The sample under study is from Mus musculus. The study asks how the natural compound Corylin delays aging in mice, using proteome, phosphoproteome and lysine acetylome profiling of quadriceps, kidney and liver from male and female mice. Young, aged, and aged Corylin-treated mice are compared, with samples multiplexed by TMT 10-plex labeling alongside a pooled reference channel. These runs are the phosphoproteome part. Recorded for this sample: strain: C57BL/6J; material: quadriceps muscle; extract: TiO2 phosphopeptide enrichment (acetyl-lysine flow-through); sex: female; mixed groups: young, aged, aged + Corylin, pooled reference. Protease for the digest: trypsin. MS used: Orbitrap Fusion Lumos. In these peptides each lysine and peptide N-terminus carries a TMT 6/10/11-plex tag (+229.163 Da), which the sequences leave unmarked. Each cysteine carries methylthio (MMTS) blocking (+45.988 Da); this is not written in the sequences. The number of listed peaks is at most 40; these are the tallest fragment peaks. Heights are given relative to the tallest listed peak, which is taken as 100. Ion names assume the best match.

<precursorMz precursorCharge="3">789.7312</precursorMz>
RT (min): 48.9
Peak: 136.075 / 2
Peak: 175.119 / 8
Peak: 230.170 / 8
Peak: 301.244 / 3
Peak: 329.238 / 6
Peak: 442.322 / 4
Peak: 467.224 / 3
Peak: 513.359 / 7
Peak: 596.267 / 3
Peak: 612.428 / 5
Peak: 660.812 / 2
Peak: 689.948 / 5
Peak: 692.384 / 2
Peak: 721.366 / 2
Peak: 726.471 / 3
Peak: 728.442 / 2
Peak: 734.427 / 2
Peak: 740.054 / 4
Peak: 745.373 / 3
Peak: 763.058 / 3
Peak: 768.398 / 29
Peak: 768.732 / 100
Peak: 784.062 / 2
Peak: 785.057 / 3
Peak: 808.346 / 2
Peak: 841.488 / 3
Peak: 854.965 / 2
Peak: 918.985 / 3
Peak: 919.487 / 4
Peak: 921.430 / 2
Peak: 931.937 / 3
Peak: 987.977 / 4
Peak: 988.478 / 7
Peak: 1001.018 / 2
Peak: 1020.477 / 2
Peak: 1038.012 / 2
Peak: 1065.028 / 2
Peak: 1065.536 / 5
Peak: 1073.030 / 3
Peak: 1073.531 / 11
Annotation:
- 175.119: y1 +R
- 467.224: y3 +YE
- 596.267: y4 +E
- 329.238: b1 +V
- 442.322: b2 +L
- 513.359: b3 +A
- 612.428: b4 +V
- 726.471: b5 +N
- 808.346: y6-CH4SO
- 921.430: y7-CH4SO
- 301.244: a1
- 768.398: prec-CH4SO+++
- 784.062: prec-NH3+++
- 136.075: imm Y
- 230.170: whole tag
Proposed sequence: VLAVNQENERLM[Oxidation]EEYER
How sure: confident
PTMs: oxidation on M12 | Chemical formula: C97[13C]4H164N27[15N]O35S | Theoretical neutral mass: 2366.1739 Da | Share of listed intensity explained: 33% | Protein's organism: Mus musculus | Precursor neutral mass: 2366.172 Da